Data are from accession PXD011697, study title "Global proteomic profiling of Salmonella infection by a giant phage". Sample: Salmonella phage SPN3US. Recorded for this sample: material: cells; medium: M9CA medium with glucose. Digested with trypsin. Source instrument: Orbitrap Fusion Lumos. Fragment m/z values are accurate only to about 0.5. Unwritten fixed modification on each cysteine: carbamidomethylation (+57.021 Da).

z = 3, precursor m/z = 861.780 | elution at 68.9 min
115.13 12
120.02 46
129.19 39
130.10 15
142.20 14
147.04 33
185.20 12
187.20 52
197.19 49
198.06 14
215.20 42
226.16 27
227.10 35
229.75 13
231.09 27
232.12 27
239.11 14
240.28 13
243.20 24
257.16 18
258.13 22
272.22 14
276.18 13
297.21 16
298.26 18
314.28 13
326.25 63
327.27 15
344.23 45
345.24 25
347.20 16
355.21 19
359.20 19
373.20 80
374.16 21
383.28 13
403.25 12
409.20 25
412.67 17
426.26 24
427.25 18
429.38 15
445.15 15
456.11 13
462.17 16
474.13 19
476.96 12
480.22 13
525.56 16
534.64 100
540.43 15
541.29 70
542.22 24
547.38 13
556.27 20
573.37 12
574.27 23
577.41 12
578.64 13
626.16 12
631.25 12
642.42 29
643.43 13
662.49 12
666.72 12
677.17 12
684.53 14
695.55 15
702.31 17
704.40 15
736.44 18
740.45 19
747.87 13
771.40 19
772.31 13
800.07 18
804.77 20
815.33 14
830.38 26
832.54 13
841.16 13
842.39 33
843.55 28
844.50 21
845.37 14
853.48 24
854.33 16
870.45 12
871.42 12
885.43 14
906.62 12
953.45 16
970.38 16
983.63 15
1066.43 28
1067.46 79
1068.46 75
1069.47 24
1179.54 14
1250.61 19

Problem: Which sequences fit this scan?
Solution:
1) ITELTEQKPEVTFPQAETPAPEK (almost certain)

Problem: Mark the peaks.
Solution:
  120.02 imm F
  129.19 y(1)-H2O+
  147.04 y(1)+
  187.20 a(2)+ or y(3)++
  197.19 b(2)-H2O+
  215.20 b(2)+
  276.18 y(2)+
  326.25 b(3)-H2O+
  344.23 b(3)+
  355.21 y(3)-H2O+
  373.20 y(3)+
  374.16 y(3)+ iso1
  426.26 y(4)-H2O+
  534.64 y(10)++
  541.29 y(5)+
  542.22 y(5)+ iso1
  642.42 y(6)+
  643.43 y(6)+ iso1
  771.40 y(7)+
  815.33 b(7)+
  842.39 y(8)+
  953.45 y(9)-NH3+
  970.38 y(9)+
  1067.46 y(10)+